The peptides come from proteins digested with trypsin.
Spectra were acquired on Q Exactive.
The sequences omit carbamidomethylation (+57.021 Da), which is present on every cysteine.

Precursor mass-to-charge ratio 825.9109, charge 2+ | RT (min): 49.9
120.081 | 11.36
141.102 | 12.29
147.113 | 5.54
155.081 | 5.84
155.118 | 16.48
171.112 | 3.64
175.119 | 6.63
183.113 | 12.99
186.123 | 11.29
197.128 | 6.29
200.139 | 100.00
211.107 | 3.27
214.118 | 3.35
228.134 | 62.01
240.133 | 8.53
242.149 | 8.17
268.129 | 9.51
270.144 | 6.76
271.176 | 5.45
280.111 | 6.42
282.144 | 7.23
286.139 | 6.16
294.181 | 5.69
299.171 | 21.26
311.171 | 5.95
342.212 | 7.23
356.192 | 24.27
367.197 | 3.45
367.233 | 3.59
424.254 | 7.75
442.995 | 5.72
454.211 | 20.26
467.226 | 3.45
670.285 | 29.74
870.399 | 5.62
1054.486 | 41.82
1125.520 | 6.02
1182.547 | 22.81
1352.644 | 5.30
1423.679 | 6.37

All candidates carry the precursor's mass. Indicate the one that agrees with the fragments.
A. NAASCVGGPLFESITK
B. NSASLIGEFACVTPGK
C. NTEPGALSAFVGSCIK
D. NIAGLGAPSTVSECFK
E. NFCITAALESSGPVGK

Candidate D, NIAGLGAPSTVSECFK.

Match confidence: 99%
Marked peaks: 200.139 [a(2)]; 228.134 [b(2)]; 1054.486 [y(9)]; 670.285 [y(5)]; 356.192 [b(4)]; 1182.547 [y(11)]; 299.171 [b(3)]; 454.211 [y(3)]; 120.081 [imm(F)]; 268.129 [int. PST-18]; 242.149 [int. IAG]; 282.144 [b(3)-17]; 1423.679 [y(14)]; 286.139 [int. PST]; 1125.520 [y(10)]; 294.181 [y(2)]; 870.399 [y(7)]; 147.113 [y(1)]; 271.176 [a(3)]; 1352.644 [y(13)]; 171.112 [int. GL]; 211.107 [b(2)-17]